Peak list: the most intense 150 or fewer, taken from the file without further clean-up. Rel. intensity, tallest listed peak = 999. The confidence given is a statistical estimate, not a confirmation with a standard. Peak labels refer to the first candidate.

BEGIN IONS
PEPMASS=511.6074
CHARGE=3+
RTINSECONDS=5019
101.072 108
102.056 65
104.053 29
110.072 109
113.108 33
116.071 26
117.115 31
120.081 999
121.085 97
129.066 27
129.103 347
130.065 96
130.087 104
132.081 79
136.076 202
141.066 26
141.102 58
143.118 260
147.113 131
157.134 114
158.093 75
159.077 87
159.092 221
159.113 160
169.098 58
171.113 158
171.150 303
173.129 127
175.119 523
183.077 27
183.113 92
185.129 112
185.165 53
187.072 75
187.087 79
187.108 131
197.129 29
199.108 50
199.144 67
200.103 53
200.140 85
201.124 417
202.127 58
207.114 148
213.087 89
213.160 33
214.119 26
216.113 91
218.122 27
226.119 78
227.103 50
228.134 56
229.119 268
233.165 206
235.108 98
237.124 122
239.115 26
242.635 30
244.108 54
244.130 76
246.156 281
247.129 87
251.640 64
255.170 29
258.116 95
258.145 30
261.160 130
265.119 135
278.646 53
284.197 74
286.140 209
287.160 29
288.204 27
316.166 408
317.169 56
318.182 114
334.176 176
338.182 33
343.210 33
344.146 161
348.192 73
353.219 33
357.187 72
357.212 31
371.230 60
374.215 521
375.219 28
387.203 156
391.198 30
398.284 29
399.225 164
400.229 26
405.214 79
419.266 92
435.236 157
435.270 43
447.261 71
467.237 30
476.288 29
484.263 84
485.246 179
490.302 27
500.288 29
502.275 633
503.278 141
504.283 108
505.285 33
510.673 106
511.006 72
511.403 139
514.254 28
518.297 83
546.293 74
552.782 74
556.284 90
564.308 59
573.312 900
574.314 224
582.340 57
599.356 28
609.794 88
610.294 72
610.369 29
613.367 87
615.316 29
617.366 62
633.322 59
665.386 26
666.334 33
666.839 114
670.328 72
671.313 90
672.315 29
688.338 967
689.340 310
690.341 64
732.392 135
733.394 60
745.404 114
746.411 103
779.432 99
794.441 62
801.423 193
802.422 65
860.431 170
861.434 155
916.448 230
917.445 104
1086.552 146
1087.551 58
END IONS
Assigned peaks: 175.119 (y1 +R); 246.156 (y2 +A); 374.215 (y3 +Q); 502.275 (y4 +Q); 251.640 (y4++); 573.312 (y5 +A); 287.160 (y5++); 688.338 (y6 +D); 801.423 (y7 +L); 916.448 (y8 +D); 1086.552 (y10 +GL); 187.108 (b2 +VS); 334.176 (b3 +F); 447.261 (b4 +L); 617.366 (b6 +GL); 732.392 (b7 +D); 158.093 (y1-NH3); 357.187 (y3-NH3); 484.263 (y4-H2O); 485.246 (y4-NH3); 556.284 (y5-NH3); 278.646 (y5-NH3++); 670.328 (y6-H2O); 671.313 (y6-NH3); 169.098 (b2-H2O); 316.166 (b3-H2O); 599.356 (b6-H2O); 159.113 (a2); 419.266 (a4); 143.118 (internal LG-CO); 159.077 (internal DA-CO); 171.113 (internal LG); 187.072 (internal DA); 200.103 (internal AQ); 201.124 (internal LD-CO); 207.114 (internal SF-CO); 229.119 (internal LD); 233.165 (internal FL-CO); 235.108 (internal SF); 261.160 (internal FL); 284.197 (internal LGL); 286.140 (internal GLD); 318.182 (internal FLG); 344.146 (internal DLD); 348.192 (internal SFL); 399.225 (internal LGLD); 405.214 (internal SFLG); 101.072 (imm(Q)); 120.081 (imm(F)); 121.085 (imm(F) isotope); 202.127 (internal LD-CO isotope); 317.169 (b3-H2O isotope); 375.219 (y3 isotope); 400.229 (internal LGLD isotope); 503.278 (y4 isotope); 574.314 (y5 isotope); 672.315 (y6-NH3 isotope); 689.340 (y6 isotope); 690.341 (y6 2nd isotope); 733.394 (b7 isotope); 802.422 (y7 isotope); 917.445 (y8 isotope); 1087.551 (y10 isotope)
Top hit: VSFLGLDLDAQQAR
Probability correct: 99%
Runners-up: n/a
Modified residues: none
Elemental formula: C67H109N19O22
Theoretical neutral mass: 1531.7995 Da
Mass error: +0.6 ppm
Matched intensity: 64%
Protein: Angiotensin-converting enzyme (ACE, P12821)
Organism: Homo sapiens

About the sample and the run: Sampled organism(s): Homo sapiens. Proteins were subjected to digestion with trypsin. Method used for fragmentation: HCD.